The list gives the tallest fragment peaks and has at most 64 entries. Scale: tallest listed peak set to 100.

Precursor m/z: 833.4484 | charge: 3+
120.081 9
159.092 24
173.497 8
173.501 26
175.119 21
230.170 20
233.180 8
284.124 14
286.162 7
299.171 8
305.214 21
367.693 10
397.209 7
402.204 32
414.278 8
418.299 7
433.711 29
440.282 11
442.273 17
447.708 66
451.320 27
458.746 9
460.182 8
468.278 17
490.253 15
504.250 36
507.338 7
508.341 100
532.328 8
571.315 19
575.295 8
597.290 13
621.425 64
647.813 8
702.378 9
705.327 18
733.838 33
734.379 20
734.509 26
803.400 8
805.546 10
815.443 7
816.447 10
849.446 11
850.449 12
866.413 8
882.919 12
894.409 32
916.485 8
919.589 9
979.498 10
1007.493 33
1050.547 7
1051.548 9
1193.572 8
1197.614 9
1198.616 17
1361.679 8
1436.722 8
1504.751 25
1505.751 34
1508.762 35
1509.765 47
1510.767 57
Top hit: [TMTpro]-HEYC[Carbamidomethyl]IWTDGLNALLGK[TMTpro]
Estimated confidence: high, 99%
PTMs: a TMTpro tag on the N-terminus, carbamidomethylation on C4 and a TMTpro tag on K16 | Share of listed intensity explained: 53% | Bond coverage: 15 of 15 | Precursor neutral mass: 2497.323 Da
Matched peaks: 508.341 y2, 447.708 b4 2+, 621.425 y3, 504.250 b5 2+, 1007.493 b5, 733.838 b9 2+, 894.409 b4, 451.320 y1, 734.509 y4, 159.092 imm(W), 305.214 cleaved tag, 734.379 b3, 571.315 b2, 705.327 b8 2+, 442.273 b1, 597.290 b6 2+, 882.919 b12 2+, 367.693 b3 2+, 805.546 y5, 979.498 a5, 919.589 y6, 460.182 internal-WTDG, 299.171 internal-LNA, 1193.572 b6, 647.813 b7 2+, 866.413 a4, 414.278 a1, 286.162 b2 2+
Likely co-fragmented peptide: [TMTpro]-YFSFPGELLMR, 2+, precursor 832.45. Ions: 175.119 y1, 532.328 y4, 702.378 b3, 815.443 y7, 849.446 b4

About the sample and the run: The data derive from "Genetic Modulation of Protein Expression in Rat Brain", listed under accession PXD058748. Species sampled: Rattus norvegicus. The enzyme used for digestion was trypsin. Instrument used: Orbitrap Fusion. Fragmentation used: HCD.